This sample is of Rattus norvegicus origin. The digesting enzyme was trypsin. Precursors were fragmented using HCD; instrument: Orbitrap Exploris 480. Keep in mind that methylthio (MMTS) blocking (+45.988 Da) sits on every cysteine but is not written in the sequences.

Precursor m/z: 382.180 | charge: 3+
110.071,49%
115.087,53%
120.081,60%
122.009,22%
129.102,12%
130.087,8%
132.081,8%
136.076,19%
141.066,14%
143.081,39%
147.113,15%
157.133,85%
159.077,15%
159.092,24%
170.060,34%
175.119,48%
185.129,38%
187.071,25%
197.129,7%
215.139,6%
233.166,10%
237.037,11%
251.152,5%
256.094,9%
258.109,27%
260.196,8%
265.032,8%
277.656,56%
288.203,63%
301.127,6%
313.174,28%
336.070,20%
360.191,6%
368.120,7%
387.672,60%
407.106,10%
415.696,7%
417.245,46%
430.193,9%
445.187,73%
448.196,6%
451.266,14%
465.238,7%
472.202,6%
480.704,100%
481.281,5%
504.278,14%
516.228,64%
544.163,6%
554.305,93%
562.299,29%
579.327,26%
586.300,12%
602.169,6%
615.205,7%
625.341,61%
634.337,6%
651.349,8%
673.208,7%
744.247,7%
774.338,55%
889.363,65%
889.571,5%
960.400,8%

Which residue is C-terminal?
Arginine (R)

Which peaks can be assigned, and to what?
110.071 -> imm. H, 115.087 -> int(AA-CO), 143.081 -> int(AA), 157.133 -> a2, 159.077 -> int(AD-CO), 175.119 -> y1, 185.129 -> b2, 187.071 -> int(AD), 237.037 -> int(DC-CO), 258.109 -> int(AAD), 265.032 -> int(DC), 277.656 -> y4(2+), 288.203 -> y2, 313.174 -> y5(2+), 336.070 -> int(ADC), 387.672 -> y6(2+), 407.106 -> int(AADC), 417.245 -> y3, 445.187 -> y7(2+), 480.704 -> y8(2+), 516.228 -> y9(2+), 554.305 -> y4, 625.341 -> y5, 774.338 -> y6, 889.363 -> y7, 960.400 -> y8

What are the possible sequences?
  LAADCAHELR | very strong, 99%

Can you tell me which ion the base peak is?
The peak at m/z 480.704 is the ion y8(2+), which here means the last 8 residues (ADCAHELR), charge 2+.